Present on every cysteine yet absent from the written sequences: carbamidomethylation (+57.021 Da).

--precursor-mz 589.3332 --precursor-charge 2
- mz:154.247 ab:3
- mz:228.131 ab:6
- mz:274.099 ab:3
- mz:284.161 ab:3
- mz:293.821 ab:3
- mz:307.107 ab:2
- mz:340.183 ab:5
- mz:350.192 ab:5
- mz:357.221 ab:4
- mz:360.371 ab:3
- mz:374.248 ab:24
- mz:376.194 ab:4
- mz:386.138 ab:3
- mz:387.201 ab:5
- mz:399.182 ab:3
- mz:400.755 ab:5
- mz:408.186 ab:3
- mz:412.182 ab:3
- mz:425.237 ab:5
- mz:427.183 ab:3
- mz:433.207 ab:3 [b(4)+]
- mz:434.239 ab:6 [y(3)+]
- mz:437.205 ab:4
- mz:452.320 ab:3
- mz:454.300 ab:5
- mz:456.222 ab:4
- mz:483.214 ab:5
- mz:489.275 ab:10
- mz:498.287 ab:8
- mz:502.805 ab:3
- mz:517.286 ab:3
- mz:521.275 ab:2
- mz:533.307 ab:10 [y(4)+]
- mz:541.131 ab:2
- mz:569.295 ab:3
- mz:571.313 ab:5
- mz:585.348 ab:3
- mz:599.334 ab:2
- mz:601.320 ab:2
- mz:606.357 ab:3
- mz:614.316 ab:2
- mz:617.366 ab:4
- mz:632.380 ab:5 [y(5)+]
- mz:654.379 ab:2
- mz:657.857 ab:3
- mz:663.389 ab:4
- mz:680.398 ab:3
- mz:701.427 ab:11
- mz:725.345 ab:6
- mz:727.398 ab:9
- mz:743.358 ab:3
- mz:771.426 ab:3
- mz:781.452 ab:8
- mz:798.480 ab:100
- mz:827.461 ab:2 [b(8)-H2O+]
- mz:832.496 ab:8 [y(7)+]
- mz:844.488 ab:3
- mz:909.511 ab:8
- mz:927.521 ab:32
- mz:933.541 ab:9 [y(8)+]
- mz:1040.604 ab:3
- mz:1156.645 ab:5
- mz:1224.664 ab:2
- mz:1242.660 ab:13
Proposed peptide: FPTSLVVTWK, probability 0.90
Modified residues: none | Precursor mass error: -2.1 ppm | Intensity explained: 10% | Order taken from the database: F1-P2, T8-K10
Apparently also in the isolation window: IIGGLASDLEPIVDKAR [z=3] - y(3)+ = 374.248 | b(5)+ = 454.300 | y(4)+ = 489.275 | y(6)+ = 701.427 | b(8)+ = 727.398 | y(7)+ = 798.480 | y(8)+ = 927.521 | y(9)+ = 1040.604 | y(11)+ = 1242.660

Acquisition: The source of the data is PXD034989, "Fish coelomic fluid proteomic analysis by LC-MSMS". Peptides were generated by digestion with trypsin. Instrument | timsTOF Pro.